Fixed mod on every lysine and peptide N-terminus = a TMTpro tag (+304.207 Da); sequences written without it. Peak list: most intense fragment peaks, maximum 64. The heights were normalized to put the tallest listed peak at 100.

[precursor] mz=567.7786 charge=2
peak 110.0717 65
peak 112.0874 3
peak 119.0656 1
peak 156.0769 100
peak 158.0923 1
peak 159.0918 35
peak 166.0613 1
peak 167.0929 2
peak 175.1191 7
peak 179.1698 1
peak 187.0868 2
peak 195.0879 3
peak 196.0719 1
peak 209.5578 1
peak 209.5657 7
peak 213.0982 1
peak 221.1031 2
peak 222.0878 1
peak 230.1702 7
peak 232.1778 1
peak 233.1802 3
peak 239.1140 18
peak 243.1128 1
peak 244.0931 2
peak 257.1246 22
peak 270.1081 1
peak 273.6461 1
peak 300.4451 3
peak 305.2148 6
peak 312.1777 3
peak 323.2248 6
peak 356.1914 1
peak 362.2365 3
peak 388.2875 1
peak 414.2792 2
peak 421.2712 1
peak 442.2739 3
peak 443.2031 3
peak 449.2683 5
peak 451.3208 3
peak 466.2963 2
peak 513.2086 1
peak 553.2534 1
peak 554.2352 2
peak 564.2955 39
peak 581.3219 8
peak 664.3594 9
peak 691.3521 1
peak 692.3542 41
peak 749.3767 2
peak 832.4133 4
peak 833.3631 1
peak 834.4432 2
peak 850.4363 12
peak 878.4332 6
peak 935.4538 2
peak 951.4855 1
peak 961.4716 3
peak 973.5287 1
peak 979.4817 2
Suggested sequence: GSDQWTH [0.98]
Modified residues: only the fixed ones | Molecular formula: C43[13C]7H72N12[15N]2O16 | Theoretical neutral mass: 1133.5426 Da | Explained intensity: 80% | Bond coverage: 6 of 6 | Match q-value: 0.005 | Specificity: one end was not made by the enzyme | Order not shown by the fragments: none
What each peak is:
| m/z | ion |
|---|---|
| 110.07 | imm. H |
| 156.08 | y1+ |
| 159.09 | imm. W |
| 239.11 | y2-H2O+ |
| 244.09 | int DQ |
| 257.12 | y2+ |
| 305.21 | tag ion |
| 362.24 | b1+ |
| 421.27 | a2+ |
| 443.20 | y3+ |
| 449.27 | b2+ |
| 553.25 | y4-H2O+ |
| 554.24 | y4-NH3+ |
| 564.30 | b3+ |
| 664.36 | a4+ |
| 692.35 | b4+ |
| 850.44 | a5+ |
| 878.43 | b5+ |
| 951.49 | a6+ |
| 961.47 | b6-H2O+ |
| 979.48 | b6+ |

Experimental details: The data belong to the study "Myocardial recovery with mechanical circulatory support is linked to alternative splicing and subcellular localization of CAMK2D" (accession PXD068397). Sampled organism(s): Homo sapiens. The protein sample was treated with trypsin for digestion. For these measurements the instrument was Q Exactive HF-X. The peak lists were processed by MaxQuant, which moves fragments of known charge to their 1+ m/z.